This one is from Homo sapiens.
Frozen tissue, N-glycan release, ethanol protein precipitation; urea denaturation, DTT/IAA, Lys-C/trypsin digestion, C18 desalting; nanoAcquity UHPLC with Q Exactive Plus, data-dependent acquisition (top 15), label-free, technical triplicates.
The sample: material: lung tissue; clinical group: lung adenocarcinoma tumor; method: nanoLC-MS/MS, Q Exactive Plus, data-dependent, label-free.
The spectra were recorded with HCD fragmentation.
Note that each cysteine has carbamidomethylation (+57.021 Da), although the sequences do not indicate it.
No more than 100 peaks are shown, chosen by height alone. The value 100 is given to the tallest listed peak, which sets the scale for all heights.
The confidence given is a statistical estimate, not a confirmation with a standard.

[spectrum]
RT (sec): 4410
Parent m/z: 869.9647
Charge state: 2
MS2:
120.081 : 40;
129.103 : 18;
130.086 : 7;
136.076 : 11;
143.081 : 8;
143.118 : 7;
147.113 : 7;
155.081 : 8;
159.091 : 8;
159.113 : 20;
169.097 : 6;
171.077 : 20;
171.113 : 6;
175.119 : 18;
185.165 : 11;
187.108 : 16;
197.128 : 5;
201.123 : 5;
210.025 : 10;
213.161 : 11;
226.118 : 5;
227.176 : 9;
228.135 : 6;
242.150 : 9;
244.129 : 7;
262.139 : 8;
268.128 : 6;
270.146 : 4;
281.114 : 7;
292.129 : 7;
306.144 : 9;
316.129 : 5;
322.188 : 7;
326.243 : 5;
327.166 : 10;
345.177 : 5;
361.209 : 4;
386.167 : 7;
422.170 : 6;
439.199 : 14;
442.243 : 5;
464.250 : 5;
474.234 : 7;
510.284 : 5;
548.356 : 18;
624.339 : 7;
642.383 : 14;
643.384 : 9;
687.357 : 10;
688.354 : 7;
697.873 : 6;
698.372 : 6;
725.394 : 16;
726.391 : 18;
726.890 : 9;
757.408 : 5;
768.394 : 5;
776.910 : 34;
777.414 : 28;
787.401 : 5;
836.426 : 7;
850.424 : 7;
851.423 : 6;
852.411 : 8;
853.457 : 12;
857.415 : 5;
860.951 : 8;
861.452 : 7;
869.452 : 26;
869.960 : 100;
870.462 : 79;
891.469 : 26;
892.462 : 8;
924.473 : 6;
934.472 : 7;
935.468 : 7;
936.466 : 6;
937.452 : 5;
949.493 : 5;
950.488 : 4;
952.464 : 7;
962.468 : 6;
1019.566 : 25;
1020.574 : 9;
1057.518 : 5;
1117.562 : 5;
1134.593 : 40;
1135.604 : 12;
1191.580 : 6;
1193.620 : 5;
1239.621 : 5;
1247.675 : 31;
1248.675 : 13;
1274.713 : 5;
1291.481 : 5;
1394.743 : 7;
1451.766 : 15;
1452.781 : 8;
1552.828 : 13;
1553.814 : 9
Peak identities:
120.081  immonium F
159.113  a2
169.097  b2-H2O
175.119  y1
187.108  b2
201.123  internal VT
227.176  internal LL
244.129  internal DK
270.146  b3-H2O
306.144  internal TGF
322.188  y2
327.166  b4-H2O
345.177  b4
474.234  b5-H2O
510.284  y8++
548.356  y4
624.339  y10++
697.873  y11++
698.372  y11++ iso1
726.391  y12++
726.890  y12++ iso1
768.394  y13-NH3++
776.910  y13++
777.414  y13++ iso1
860.951  precursor-H2O++
861.452  precursor-H2O++ iso1
869.960  precursor++
870.462  precursor++ iso1
891.469  y7
1019.566  y8
1020.574  y8 iso1
1117.562  y9-NH3
1134.593  y9
1135.604  y9 iso1
1247.675  y10
1248.675  y10 iso1
1394.743  y11
1451.766  y12
1452.781  y12 iso1
Suggested sequence: SVTGFLDKNNDLLFR - 0.90
Modifications: none
Elemental formula: C78H123N21O24
Calculated monoisotopic mass: 1737.9050 Da
Taxon: Homo sapiens
Measured neutral mass: 1737.915 Da